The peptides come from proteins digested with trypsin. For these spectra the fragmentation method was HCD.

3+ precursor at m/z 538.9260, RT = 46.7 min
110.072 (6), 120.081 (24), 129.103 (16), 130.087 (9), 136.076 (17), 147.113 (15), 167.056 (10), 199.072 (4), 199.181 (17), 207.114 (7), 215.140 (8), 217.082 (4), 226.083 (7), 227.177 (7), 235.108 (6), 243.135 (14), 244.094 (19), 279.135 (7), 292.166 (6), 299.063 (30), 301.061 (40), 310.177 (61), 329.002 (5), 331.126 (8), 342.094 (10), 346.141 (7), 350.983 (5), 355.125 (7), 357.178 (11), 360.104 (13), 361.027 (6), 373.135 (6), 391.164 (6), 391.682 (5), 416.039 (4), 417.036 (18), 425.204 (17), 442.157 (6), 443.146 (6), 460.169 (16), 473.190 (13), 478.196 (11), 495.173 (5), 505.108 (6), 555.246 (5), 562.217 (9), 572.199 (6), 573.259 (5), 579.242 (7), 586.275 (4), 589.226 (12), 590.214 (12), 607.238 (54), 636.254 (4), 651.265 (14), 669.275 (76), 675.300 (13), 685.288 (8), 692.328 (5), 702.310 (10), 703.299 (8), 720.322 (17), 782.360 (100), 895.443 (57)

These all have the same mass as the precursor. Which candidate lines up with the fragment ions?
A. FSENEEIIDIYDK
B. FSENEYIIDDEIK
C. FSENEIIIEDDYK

It is C, FSENEIIIEDDYK. Match counts for b and y ions: 5 for A, 4 for B and 11 for C.

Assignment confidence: 0.99
Peak identities:
m/z 120.081: F immonium
m/z 129.103: y1-H2O
m/z 130.087: y1-NH3
m/z 136.076: Y immonium
m/z 147.113: y1
m/z 199.072: internal SE-H2O
m/z 199.181: internal II-CO
m/z 207.114: a2
m/z 215.140: internal EI-CO
m/z 217.082: internal SE
m/z 226.083: internal EN-H2O
m/z 227.177: internal II
m/z 235.108: b2
m/z 243.135: internal EI
m/z 244.094: internal EN
m/z 292.166: y2-H2O
m/z 310.177: y2
m/z 331.126: internal SEN
m/z 342.094: internal EDD-H2O
m/z 346.141: b3-H2O
m/z 355.125: internal ENE-H2O
m/z 357.178: internal NEI
m/z 360.104: internal EDD
m/z 373.135: internal ENE
m/z 391.682: y6 2+
m/z 425.204: y3
m/z 460.169: internal SENE
m/z 473.190: internal IEDD
m/z 478.196: b4
m/z 579.242: a5
m/z 589.226: b5-H2O
m/z 590.214: b5-NH3
m/z 607.238: b5
m/z 651.265: y5-H2O
m/z 669.275: y5
m/z 692.328: a6
m/z 702.310: b6-H2O
m/z 703.299: b6-NH3
m/z 720.322: b6
m/z 782.360: y6
m/z 895.443: y7